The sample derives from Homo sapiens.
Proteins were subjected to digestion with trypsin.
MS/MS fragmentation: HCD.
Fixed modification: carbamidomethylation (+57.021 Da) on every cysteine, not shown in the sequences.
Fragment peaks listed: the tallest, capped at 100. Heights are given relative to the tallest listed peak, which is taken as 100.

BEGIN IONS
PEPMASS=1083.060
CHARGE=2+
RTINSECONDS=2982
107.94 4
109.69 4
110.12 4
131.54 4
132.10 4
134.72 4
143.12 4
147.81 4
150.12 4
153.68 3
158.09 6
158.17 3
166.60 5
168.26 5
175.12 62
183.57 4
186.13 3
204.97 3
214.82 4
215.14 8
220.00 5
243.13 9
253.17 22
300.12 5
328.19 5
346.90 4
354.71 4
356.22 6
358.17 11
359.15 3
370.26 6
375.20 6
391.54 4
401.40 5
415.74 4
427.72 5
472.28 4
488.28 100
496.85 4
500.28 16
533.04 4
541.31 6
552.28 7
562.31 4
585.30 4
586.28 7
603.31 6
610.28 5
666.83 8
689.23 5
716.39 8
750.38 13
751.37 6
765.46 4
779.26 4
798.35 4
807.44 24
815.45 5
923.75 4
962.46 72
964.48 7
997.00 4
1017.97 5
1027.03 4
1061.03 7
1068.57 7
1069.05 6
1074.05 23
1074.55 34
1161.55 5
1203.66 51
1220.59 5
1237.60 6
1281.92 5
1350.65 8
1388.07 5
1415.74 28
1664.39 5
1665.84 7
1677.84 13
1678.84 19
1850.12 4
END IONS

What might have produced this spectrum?
1. IRTESYPDSSTLVIDIAER [high, 99%]

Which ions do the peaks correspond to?
158.09,y1-17
175.12,y1
215.14,internal TL
253.17,b2-17
300.12,internal PDS
328.19,internal VID
358.17,y3-17
375.20,y3
472.28,a4
488.28,y4
500.28,b4
585.30,y5-18
586.28,y5-17
603.31,y5
610.28,b11-18^2+
666.83,b12-18^2+
716.39,y6
750.38,b6
962.46,b8
1074.05,parent-18^2+
1074.55,parent-17^2+
1203.66,y11
1350.65,b12
1415.74,y13
1665.84,y15
1677.84,b15
1678.84,b15 isotope

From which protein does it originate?
Myosin-binding protein C, slow-type (MYBPC1, Q00872), residues 573 to 591.

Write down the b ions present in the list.
b4, b6, b8, b12 and b15.

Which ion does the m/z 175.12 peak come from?
The ion y1 accounts for m/z 175.12: the last residue (R), charge 1+.

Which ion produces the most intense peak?
At m/z 488.28: y4, corresponding to the last 4 residues (IAER), charge 1+.